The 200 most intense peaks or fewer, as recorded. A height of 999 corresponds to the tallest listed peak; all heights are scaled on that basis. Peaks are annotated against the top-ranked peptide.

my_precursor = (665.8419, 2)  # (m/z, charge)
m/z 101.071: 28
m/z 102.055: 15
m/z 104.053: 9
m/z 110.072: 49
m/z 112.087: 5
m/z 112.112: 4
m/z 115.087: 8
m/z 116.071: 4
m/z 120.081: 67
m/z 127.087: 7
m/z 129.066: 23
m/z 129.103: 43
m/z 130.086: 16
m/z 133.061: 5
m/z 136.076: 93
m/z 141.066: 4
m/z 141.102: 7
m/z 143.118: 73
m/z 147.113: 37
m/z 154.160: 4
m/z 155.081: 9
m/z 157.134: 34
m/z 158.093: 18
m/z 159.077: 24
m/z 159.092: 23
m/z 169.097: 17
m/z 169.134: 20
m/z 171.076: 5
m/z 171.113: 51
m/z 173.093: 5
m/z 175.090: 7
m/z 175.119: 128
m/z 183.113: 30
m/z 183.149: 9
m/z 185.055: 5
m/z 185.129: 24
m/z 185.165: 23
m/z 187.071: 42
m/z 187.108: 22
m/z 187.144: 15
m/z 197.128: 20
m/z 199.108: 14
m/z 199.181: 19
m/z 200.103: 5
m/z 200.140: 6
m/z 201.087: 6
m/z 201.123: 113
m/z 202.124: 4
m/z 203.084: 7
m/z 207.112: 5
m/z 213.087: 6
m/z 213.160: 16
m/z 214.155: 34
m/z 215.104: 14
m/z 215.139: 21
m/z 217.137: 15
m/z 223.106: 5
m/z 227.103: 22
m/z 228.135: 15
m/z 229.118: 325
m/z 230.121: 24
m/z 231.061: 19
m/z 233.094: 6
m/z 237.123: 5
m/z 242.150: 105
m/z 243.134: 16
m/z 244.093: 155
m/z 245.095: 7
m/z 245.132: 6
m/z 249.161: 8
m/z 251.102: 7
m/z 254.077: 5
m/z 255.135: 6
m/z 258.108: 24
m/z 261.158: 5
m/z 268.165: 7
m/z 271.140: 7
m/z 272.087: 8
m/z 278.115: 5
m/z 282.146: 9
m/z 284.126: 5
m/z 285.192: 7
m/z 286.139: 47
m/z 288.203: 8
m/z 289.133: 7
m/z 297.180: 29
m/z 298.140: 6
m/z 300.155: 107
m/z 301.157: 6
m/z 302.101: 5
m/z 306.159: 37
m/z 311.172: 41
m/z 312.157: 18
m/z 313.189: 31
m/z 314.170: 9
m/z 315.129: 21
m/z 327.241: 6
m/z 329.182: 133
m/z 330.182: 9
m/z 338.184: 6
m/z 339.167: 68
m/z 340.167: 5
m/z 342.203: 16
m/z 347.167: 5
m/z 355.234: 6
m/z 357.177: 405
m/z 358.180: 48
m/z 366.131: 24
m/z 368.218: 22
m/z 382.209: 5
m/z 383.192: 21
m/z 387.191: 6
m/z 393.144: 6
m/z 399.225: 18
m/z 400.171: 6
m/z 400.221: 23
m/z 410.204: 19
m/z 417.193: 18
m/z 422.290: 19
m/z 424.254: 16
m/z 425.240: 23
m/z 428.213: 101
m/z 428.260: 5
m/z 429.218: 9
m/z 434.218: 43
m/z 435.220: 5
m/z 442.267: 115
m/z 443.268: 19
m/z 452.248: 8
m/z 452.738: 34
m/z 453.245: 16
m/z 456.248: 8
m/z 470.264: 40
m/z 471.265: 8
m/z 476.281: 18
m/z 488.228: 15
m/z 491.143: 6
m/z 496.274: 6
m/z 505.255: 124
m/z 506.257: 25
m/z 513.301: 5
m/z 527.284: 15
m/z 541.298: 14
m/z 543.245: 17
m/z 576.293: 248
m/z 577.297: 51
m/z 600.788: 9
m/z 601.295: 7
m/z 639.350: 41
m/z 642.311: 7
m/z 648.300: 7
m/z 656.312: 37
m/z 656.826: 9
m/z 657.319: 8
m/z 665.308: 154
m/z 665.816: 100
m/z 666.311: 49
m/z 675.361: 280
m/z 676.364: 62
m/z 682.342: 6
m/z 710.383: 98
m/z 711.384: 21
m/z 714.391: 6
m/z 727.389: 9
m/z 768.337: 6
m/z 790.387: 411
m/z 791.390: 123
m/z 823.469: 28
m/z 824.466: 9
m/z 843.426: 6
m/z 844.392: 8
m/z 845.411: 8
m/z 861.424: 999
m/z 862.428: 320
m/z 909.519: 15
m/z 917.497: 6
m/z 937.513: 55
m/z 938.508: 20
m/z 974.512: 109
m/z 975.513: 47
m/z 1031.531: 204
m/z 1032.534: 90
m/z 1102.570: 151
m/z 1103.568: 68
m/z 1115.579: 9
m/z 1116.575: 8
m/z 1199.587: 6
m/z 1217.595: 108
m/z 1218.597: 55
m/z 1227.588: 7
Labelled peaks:
m/z 861.424: y8
m/z 790.387: y7
m/z 357.177: b4
m/z 229.118: b2
m/z 862.428: y8 iso1
m/z 675.361: y6
m/z 576.293: y5
m/z 1031.531: y10
m/z 244.093: internal DAG
m/z 1102.570: y11
m/z 329.182: a4
m/z 175.119: y1
m/z 505.255: y4
m/z 791.390: y7 iso1
m/z 442.267: a5
m/z 201.123: a2
m/z 974.512: y9
m/z 1217.595: y12
m/z 300.155: b3
m/z 242.150: internal AGI
m/z 1032.534: y10 iso1
m/z 143.118: internal GI-CO
m/z 339.167: b4-H2O
m/z 1103.568: y11 iso1
m/z 676.364: y6 iso1
m/z 1218.597: y12 iso1
m/z 577.297: y5 iso1
m/z 171.113: internal GI
m/z 358.180: b4 iso1
m/z 286.139: internal ADV
m/z 975.513: y9 iso1
m/z 434.218: y3
m/z 187.071: internal DA
m/z 470.264: b5
m/z 306.159: y2
m/z 157.134: internal IA-CO
m/z 313.189: internal AGIA
m/z 101.071: imm(Q)
m/z 506.257: y4 iso1
m/z 185.129: internal IA
m/z 159.077: internal DA-CO
m/z 230.121: b2 iso1
m/z 129.066: internal AG
m/z 187.108: internal DV-CO
m/z 443.268: a5 iso1
m/z 399.225: internal IADV
m/z 417.193: y3-NH3
m/z 158.093: y1-NH3
m/z 488.228: y4-NH3
m/z 541.298: b6
m/z 215.104: internal DV
m/z 104.053: imm(M)
m/z 600.788: y12-NH3^2
m/z 282.146: b3-H2O
m/z 330.182: a4 iso1
m/z 844.392: y8-NH3
m/z 452.248: b5-H2O
m/z 471.265: b5 iso1
m/z 271.140: internal AAQ
m/z 245.095: internal DAG iso1
m/z 289.133: y2-NH3
m/z 601.295: y12-NH3^2 iso1
m/z 338.184: y6^2
m/z 301.157: b3 iso1
m/z 1199.587: y12-H2O
m/z 435.220: y3 iso1
m/z 200.103: internal AQ
m/z 513.301: a6
m/z 340.167: b4-H2O iso1
m/z 112.087: imm(R-NH3)
Peptide candidates:
1) IDAGIADVAAQMR: near certain
Modifications: none; Elemental formula: C55H95N17O19S; Monoisotopic mass: 1329.6711 Da; Error: -1.4 ppm; Bonds covered: 12 of 12; Observed mass: 1329.669 Da; Order not shown by the fragments: none

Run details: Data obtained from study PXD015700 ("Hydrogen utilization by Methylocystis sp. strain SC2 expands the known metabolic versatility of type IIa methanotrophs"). Material from Methylocystis hydrogenophila was analysed. Recorded for this sample: strain: SC2; material: cells. The peptides come from proteins digested with trypsin. Spectrometer: Q Exactive.